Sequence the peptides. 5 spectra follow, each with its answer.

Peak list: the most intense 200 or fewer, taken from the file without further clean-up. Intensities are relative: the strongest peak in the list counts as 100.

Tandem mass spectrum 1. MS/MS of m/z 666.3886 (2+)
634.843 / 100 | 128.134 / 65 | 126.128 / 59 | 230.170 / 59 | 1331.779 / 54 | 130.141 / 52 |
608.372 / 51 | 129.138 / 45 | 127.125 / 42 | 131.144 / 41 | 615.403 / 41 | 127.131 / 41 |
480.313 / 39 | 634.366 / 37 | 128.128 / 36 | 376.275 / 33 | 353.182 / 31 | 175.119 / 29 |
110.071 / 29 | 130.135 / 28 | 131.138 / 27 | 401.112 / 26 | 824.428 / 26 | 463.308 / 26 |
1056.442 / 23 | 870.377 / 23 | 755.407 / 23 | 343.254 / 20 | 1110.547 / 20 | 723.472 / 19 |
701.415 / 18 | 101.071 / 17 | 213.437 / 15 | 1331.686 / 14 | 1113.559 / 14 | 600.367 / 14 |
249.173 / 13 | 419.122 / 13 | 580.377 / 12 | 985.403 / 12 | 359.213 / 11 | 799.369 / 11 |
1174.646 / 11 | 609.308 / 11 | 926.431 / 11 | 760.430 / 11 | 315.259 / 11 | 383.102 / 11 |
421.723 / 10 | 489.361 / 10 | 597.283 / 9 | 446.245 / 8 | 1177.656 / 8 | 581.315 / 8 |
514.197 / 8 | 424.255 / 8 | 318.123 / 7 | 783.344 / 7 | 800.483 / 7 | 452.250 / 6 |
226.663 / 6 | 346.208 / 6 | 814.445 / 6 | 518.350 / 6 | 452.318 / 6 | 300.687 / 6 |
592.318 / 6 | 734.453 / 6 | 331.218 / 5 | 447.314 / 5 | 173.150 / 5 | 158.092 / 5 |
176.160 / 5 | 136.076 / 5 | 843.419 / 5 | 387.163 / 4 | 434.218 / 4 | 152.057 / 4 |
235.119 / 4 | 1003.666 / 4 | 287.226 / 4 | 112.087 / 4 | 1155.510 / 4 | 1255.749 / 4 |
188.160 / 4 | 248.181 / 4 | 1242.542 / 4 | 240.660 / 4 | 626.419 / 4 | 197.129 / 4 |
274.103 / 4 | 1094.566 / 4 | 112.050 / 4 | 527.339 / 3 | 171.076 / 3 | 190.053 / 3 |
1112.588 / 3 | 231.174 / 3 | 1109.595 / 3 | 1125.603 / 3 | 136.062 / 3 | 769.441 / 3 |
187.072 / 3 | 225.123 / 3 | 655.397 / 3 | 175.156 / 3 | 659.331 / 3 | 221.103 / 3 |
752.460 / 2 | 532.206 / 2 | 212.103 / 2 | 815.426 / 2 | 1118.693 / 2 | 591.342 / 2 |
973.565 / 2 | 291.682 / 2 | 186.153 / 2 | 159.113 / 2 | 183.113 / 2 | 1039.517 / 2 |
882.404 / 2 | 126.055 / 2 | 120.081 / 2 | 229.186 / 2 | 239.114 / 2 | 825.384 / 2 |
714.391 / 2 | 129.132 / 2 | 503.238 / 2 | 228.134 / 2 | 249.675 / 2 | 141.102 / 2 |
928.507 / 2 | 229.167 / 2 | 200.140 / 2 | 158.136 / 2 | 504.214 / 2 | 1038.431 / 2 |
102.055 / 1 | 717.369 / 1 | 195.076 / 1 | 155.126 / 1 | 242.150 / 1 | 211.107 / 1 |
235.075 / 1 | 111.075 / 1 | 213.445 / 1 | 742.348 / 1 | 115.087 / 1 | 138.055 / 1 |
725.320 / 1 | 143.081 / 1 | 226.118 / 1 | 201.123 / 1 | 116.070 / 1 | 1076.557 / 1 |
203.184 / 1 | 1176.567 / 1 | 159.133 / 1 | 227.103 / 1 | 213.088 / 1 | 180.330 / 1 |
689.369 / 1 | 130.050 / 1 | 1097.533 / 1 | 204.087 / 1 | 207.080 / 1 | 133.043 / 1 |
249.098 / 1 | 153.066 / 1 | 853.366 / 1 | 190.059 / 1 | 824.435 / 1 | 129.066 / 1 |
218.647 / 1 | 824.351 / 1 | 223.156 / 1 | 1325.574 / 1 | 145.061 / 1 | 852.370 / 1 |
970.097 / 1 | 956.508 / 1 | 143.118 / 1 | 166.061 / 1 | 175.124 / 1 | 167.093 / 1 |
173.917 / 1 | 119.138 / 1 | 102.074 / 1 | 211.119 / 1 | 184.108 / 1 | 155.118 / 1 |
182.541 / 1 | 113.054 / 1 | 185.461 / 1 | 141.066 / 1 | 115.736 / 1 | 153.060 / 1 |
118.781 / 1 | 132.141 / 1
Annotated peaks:
- 102.055: immonium E
- 110.071: immonium H
- 111.075: immonium H isotope
- 126.128: reporter ion
- 127.125: reporter ion
- 127.131: reporter ion
- 128.128: reporter ion
- 128.134: reporter ion
- 129.132: reporter ion
- 129.138: reporter ion
- 130.135: reporter ion
- 130.141: reporter ion
- 131.138: reporter ion
- 131.144: reporter ion
- 132.141: reporter ion isotope
- 136.076: immonium Y
- 230.170: cleaved tag
- 231.174: cleaved tag isotope
- 331.218: a1
- 359.213: b1
- 376.275: y1
- 446.245: b2
- 489.361: y2
- 581.315: a3
- 609.308: b3
- 626.419: y3
- 723.472: y4
- 815.426: a5
- 843.419: b5
- 928.507: a6
- 956.508: b6
- 973.565: y6
- 1331.779: precursor
Sequence: (tmt)-ESYPHIK(tmt) (90%)
Backbone bonds with an ion: 6 of 6; Species: Homo sapiens; Precursor neutral mass: 1330.763 Da

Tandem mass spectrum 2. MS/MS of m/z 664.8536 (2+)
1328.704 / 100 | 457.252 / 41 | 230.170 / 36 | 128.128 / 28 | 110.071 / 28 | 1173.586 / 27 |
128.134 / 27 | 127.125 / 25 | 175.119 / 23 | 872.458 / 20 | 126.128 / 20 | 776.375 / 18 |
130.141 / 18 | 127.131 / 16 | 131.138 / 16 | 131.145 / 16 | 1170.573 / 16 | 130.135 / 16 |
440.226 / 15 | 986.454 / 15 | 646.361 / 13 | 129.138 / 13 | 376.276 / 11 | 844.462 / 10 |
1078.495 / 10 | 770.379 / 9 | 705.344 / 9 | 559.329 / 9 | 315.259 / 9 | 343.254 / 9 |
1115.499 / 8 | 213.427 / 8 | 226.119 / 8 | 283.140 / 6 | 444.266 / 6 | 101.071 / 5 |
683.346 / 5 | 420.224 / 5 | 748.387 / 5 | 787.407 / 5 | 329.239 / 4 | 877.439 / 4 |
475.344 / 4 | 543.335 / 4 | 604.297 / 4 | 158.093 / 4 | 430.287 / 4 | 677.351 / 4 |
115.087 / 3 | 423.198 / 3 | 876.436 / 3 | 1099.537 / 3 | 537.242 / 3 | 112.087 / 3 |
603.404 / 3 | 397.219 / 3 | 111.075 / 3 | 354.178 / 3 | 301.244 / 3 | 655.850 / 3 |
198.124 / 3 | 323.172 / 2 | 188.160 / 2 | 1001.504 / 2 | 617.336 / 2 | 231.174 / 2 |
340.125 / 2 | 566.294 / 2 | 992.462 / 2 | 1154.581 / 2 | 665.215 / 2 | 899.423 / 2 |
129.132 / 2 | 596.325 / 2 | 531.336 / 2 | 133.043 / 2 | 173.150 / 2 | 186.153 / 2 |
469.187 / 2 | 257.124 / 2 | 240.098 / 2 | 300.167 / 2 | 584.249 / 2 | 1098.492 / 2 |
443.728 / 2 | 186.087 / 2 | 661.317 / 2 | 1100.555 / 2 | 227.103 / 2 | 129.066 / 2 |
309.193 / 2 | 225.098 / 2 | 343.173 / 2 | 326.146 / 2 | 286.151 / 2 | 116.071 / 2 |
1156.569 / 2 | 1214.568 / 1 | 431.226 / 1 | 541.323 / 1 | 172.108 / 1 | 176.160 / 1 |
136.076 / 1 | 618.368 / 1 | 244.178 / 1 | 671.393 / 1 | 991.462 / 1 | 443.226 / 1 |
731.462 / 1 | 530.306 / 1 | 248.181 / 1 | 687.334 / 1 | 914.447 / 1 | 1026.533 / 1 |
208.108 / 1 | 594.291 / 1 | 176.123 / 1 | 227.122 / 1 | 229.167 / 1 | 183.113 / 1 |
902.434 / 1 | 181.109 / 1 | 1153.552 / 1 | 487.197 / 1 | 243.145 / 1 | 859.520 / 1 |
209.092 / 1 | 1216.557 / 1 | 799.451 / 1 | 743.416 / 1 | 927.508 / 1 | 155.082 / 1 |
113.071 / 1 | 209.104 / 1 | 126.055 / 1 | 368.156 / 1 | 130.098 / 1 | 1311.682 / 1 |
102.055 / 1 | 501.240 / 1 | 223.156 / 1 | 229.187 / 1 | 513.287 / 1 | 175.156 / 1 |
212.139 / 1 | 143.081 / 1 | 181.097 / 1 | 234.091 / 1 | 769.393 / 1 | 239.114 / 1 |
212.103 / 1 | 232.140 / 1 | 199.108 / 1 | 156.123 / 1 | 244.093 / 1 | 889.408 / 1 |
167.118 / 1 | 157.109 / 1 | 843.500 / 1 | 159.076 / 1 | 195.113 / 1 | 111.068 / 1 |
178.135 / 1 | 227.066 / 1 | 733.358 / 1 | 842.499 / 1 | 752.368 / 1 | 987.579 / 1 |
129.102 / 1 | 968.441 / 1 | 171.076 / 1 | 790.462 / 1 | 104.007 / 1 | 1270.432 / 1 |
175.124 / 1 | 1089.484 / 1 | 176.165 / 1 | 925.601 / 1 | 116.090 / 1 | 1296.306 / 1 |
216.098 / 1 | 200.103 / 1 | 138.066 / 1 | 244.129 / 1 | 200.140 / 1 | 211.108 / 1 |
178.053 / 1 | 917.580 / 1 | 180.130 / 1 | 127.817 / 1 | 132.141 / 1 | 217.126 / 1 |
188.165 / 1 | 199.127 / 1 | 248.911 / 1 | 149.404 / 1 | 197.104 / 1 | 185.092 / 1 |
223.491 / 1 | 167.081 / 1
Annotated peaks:
- 101.071: immonium Q
- 102.055: immonium E
- 112.087: immonium R-NH3
- 126.128: reporter ion
- 127.125: reporter ion
- 127.131: reporter ion
- 128.128: reporter ion
- 128.134: reporter ion
- 129.132: reporter ion
- 129.138: reporter ion
- 130.135: reporter ion
- 130.141: reporter ion
- 131.138: reporter ion
- 131.145: reporter ion
- 132.141: reporter ion isotope
- 157.109: y1-H2O
- 158.093: y1-NH3
- 175.119: y1
- 176.123: y1 isotope
- 230.170: cleaved tag
- 231.174: cleaved tag isotope
- 283.140: int PGQ
- 286.151: y2-NH3
- 315.259: a1
- 343.173: y3-NH3
- 343.254: b1
- 430.287: b2
- 440.226: y4-NH3
- 457.252: y4
- 531.336: a3
- 541.323: b3-H2O
- 559.329: b3
- 618.368: a4
- 646.361: b4
- 655.850: precursor-H2O++
- 683.346: y6
- 743.416: b5
- 752.368: y7-H2O
- 770.379: y7
- 844.462: a6
- 872.458: b6
- 899.423: y8
- 968.441: y9-H2O
- 986.454: y9
- 1026.533: b8
- 1154.581: b9
- 1328.704: precursor
Sequence: (tmt)-ISESPEPGQR (99%)
Backbone bonds with an ion: 8 of 9; Species: Homo sapiens; Precursor neutral mass: 1327.693 Da

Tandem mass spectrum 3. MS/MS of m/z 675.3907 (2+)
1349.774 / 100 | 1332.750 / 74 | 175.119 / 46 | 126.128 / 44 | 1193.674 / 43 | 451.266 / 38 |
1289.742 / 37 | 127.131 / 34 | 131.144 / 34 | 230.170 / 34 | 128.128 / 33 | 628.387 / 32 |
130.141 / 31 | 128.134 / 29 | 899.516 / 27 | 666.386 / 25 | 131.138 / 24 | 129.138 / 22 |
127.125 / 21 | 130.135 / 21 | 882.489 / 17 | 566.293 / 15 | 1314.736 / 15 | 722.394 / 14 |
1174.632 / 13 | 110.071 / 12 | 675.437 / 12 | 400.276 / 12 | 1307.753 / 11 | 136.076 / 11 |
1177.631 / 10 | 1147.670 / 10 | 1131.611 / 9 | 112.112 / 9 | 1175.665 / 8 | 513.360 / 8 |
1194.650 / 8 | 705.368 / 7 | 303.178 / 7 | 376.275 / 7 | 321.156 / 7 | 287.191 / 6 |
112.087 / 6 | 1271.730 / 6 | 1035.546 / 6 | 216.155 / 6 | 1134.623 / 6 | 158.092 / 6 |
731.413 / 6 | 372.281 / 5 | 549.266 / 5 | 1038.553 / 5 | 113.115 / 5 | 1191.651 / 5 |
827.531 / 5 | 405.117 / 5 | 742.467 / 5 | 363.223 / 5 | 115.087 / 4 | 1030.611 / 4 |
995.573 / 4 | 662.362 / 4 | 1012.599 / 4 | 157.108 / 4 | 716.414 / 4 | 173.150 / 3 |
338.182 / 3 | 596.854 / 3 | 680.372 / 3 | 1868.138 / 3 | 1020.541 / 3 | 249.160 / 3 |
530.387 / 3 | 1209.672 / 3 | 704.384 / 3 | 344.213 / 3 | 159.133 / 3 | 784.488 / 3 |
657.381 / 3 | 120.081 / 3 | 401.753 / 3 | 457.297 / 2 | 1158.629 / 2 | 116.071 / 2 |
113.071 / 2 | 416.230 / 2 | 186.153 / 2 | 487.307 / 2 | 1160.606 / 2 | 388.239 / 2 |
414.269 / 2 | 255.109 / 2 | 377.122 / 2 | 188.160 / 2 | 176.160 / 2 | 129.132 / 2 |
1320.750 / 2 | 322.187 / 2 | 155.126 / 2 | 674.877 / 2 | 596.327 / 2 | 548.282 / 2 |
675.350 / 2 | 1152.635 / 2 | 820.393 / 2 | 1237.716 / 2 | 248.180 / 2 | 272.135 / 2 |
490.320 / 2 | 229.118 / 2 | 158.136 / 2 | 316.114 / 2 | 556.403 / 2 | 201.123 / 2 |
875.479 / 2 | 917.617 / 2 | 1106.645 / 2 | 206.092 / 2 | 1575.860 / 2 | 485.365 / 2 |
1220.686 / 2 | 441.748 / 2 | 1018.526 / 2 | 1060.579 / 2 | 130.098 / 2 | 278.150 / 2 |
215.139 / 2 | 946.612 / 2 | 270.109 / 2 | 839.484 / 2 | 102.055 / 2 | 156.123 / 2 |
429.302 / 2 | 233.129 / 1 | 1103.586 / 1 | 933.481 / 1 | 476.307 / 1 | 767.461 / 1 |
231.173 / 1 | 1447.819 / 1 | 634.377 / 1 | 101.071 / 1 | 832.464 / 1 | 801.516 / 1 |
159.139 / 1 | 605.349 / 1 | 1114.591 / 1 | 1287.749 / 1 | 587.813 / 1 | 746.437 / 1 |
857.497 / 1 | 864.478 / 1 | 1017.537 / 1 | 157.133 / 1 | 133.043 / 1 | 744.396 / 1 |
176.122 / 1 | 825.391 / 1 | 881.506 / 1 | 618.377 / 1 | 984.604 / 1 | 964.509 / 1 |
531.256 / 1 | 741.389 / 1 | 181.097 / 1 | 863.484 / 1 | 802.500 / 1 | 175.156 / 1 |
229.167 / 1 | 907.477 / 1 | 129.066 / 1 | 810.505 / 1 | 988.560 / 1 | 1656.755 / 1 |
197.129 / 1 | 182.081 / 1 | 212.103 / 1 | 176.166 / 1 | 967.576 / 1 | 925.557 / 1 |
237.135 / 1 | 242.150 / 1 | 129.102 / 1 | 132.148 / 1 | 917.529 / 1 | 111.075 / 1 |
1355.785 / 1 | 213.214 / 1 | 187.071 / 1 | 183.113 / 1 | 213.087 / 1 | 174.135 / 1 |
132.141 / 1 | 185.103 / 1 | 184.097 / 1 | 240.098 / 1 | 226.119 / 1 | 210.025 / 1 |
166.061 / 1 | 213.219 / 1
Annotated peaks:
- 112.087: immonium R-NH3
- 126.128: reporter ion
- 127.125: reporter ion
- 127.131: reporter ion
- 128.128: reporter ion
- 128.134: reporter ion
- 129.132: reporter ion
- 129.138: reporter ion
- 130.135: reporter ion
- 130.141: reporter ion
- 131.138: reporter ion
- 131.144: reporter ion
- 132.141: reporter ion isotope
- 132.148: reporter ion isotope
- 136.076: immonium Y
- 157.108: y1-H2O
- 158.092: y1-NH3
- 175.119: y1
- 176.122: y1 isotope
- 230.170: cleaved tag
- 231.173: cleaved tag isotope
- 287.191: b1
- 321.156: y2-NH3
- 338.182: y2
- 372.281: a2
- 400.276: b2
- 441.748: b6-NH3++
- 451.266: y3
- 485.365: a3
- 513.360: b3
- 548.282: y4-H2O
- 549.266: y4-NH3
- 566.293: y4
- 628.387: b4
- 666.386: precursor-H2O++
- 704.384: y5-H2O
- 705.368: y5-NH3
- 722.394: y5
- 767.461: b5-NH3
- 784.488: b5
- 820.393: y6-NH3
- 881.506: b6-H2O
- 882.489: b6-NH3
- 899.516: b6
- 933.481: y7-NH3
- 984.604: a7
- 995.573: b7-NH3
- 1012.599: b7
- 1147.670: a8
- 1158.629: b8-NH3
- 1175.665: b8
- 1349.774: precursor
Sequence: (tmt)-GLIDRDLYR (99%)
Backbone bonds with an ion: 8 of 8; Species: Homo sapiens; Precursor neutral mass: 1348.767 Da

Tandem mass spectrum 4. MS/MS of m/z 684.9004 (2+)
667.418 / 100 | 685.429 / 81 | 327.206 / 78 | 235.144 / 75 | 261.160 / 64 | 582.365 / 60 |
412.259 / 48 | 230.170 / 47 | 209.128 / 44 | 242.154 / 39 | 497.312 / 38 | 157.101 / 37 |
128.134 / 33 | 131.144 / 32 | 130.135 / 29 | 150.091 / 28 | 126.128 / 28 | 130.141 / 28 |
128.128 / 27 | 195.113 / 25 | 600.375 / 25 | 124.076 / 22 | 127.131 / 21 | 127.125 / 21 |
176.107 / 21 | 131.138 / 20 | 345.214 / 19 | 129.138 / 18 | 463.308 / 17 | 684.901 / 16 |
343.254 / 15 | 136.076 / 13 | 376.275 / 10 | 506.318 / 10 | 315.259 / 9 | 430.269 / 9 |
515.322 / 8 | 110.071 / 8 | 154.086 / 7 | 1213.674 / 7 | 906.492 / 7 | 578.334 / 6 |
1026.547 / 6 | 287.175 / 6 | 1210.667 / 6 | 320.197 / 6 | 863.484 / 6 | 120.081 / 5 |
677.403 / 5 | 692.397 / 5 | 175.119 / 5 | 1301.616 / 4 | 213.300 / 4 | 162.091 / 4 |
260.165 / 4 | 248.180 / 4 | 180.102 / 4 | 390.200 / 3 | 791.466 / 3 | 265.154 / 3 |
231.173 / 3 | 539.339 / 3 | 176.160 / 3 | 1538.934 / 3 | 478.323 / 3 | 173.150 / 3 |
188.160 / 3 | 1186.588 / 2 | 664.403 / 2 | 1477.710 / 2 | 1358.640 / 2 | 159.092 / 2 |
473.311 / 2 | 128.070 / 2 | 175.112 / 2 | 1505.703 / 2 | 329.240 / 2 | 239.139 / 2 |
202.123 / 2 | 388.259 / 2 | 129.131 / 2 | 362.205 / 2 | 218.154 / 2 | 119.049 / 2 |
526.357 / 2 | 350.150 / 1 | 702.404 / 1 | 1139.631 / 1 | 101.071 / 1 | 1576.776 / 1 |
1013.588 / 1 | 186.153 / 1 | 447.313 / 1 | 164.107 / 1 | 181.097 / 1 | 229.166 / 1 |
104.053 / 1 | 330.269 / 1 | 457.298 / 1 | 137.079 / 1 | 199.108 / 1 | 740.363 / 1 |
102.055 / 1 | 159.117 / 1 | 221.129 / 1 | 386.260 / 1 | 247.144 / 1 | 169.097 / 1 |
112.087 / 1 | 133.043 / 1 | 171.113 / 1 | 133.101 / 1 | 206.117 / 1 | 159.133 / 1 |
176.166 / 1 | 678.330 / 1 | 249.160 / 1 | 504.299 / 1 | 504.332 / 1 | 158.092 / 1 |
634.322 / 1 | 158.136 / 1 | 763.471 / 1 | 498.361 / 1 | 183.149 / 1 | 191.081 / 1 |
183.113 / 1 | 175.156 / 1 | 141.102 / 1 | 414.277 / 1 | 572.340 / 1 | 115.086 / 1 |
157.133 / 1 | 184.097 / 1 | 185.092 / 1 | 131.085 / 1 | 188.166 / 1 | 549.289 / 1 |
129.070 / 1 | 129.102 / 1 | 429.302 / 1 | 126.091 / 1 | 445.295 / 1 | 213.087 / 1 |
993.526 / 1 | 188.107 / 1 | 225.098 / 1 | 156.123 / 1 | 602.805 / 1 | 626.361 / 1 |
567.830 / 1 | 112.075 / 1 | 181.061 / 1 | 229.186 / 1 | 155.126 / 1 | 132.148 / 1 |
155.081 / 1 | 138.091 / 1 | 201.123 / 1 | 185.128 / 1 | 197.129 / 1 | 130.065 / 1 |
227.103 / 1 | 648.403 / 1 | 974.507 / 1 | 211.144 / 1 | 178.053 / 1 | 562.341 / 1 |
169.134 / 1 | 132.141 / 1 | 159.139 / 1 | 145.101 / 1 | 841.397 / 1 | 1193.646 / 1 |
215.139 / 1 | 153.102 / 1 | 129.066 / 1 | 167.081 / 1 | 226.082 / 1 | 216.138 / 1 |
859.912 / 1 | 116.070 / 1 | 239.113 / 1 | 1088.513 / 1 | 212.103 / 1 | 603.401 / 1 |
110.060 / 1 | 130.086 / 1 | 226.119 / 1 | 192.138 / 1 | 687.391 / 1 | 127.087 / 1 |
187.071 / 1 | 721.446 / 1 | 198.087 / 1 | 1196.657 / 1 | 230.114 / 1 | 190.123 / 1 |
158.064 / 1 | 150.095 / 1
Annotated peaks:
- 126.128: reporter ion
- 127.125: reporter ion
- 127.131: reporter ion
- 128.128: reporter ion
- 128.134: reporter ion
- 129.131: reporter ion
- 129.138: reporter ion
- 130.135: reporter ion
- 130.141: reporter ion
- 131.138: reporter ion
- 131.144: reporter ion
- 132.141: reporter ion isotope
- 132.148: reporter ion isotope
- 136.076: immonium Y
- 137.079: immonium Y isotope
- 159.092: immonium W
- 230.170: cleaved tag
- 231.173: cleaved tag isotope
- 315.259: a1
- 343.254: b1
- 376.275: y1
- 445.295: y2-H2O
- 463.308: y2
- 478.323: a2
- 506.318: b2
- 578.334: y3
- 664.403: a3
- 677.403: y4
- 684.901: precursor++
- 692.397: b3
- 763.471: a4
- 791.466: b4
- 863.484: y5
- 906.492: b5
- 993.526: b6
- 1026.547: y6
Sequence: (tmt)-LYWVDSK(tmt) (90%)
Backbone bonds with an ion: 6 of 6; Precursor neutral mass: 1367.786 Da

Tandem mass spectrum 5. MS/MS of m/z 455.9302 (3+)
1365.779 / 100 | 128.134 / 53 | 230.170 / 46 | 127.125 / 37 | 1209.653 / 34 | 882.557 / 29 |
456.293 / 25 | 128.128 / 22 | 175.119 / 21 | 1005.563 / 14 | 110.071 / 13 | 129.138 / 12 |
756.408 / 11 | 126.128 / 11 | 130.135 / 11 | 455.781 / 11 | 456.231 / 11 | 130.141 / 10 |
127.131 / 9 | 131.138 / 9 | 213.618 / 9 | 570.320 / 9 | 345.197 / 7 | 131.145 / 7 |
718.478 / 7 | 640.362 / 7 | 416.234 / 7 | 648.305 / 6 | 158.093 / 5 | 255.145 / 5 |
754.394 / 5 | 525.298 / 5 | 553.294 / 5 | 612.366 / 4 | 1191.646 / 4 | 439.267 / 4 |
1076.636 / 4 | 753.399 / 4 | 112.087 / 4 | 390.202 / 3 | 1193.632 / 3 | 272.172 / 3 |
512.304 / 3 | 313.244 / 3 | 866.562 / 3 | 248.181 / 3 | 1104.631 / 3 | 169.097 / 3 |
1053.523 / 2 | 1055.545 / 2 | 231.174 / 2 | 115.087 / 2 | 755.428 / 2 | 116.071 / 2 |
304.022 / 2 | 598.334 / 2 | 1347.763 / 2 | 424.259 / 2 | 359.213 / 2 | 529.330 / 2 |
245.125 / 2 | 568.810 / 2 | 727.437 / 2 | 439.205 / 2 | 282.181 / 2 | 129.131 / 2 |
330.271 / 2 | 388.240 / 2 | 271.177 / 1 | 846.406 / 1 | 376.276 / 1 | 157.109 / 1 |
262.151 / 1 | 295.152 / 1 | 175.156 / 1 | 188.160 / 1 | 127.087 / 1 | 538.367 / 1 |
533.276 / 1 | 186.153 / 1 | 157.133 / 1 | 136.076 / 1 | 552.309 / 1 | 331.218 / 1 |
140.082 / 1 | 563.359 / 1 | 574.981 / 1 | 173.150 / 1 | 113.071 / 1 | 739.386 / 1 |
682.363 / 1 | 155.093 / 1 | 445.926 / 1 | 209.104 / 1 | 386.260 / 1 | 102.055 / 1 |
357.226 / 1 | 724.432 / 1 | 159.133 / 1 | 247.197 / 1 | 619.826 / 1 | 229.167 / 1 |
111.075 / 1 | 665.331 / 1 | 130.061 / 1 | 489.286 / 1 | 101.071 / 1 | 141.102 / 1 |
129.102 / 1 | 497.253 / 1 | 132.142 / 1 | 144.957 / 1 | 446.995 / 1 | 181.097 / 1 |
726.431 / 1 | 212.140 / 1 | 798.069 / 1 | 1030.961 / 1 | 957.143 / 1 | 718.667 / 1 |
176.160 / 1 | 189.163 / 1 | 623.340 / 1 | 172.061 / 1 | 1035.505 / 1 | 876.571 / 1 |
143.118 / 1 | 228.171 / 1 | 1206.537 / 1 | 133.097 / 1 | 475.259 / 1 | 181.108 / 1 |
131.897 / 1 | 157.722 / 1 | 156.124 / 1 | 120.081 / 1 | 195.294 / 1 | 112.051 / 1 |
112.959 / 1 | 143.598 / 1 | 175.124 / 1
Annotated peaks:
- 102.055: immonium E
- 112.087: immonium R-NH3
- 126.128: reporter ion
- 127.125: reporter ion
- 127.131: reporter ion
- 128.128: reporter ion
- 128.134: reporter ion
- 129.131: reporter ion
- 129.138: reporter ion
- 130.135: reporter ion
- 130.141: reporter ion
- 131.138: reporter ion
- 131.145: reporter ion
- 132.142: reporter ion isotope
- 157.109: y1-H2O
- 158.093: y1-NH3
- 175.119: y1
- 230.170: cleaved tag
- 231.174: cleaved tag isotope
- 245.125: y2-NH3
- 262.151: y2
- 331.218: a1
- 359.213: b1
- 533.276: b3
- 648.305: b4
- 718.478: y4
- 1005.563: b5
- 1076.636: a6
- 1104.631: b6
- 1365.779: precursor
Sequence: (tmt)-ESSDK(tmt)VSR (90%)
Backbone bonds with an ion: 6 of 7; Species: Homo sapiens; Precursor neutral mass: 1364.769 Da

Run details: Species: Homo sapiens. Proteolytic enzyme: trypsin. Acquired on Q Exactive HF-X. Fragments with a clear isotope pattern were recalculated as singly charged ions.